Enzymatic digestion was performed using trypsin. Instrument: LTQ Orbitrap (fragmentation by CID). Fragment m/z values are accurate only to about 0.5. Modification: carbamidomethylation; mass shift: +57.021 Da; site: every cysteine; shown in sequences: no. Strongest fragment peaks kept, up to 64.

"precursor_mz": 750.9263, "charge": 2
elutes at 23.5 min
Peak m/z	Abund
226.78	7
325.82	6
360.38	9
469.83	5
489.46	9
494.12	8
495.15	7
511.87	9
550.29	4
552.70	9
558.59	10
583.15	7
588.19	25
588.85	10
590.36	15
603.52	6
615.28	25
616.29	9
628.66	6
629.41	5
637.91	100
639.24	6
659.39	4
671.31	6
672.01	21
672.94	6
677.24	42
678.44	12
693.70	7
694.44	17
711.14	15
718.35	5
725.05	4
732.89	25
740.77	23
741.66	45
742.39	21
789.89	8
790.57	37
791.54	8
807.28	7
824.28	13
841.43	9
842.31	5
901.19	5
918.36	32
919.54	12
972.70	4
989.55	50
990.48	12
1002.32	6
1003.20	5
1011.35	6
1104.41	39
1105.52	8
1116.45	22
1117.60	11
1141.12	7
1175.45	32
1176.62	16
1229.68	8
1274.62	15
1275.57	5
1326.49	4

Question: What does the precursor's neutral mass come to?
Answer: The calculation (m/z − 1.00728) × 2 returns 1499.838 Da.

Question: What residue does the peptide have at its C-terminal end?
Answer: Arginine, symbol R.

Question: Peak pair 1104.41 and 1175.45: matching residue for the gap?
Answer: A gap of 71.04 fits alanine (A), residue mass 71.04.

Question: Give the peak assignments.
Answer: 360.38 [y3], 590.36 [y5], 677.24 [y6], 790.57 [y7], 918.36 [y8], 989.55 [y9], 1104.41 [y10], 552.70 [y10++], 1175.45 [y11], 588.19 [y11++], 1274.62 [y12], 637.91 [y12++], 583.15 [b6], 711.14 [b7], 824.28 [b8], 1326.49 [b13], 494.12 [b5-H2O], 807.28 [b8-NH3], 694.44 [y13++ or b7-NH3], 741.66 [precursor-H2O++], 791.54 [y7 M+1], 919.54 [y8 M+1], 990.48 [y9 M+1], 1105.52 [y10 M+1], 1176.62 [y11 M+1], 1275.57 [y12 M+1]

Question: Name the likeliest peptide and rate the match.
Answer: LLVADAQLSTEGKR (99%)

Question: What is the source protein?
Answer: Phosphomannomutase (C8U37_10129, A0A2T5IQT0), residues 382 to 395.

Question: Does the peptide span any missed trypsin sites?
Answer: 1, C-terminal to K13.

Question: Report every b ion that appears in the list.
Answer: b6, b7, b8 and b13.

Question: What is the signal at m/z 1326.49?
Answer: m/z 1326.49 is identified as b13, representing the first 13 residues (LLVADAQLSTEGK), charge 1+.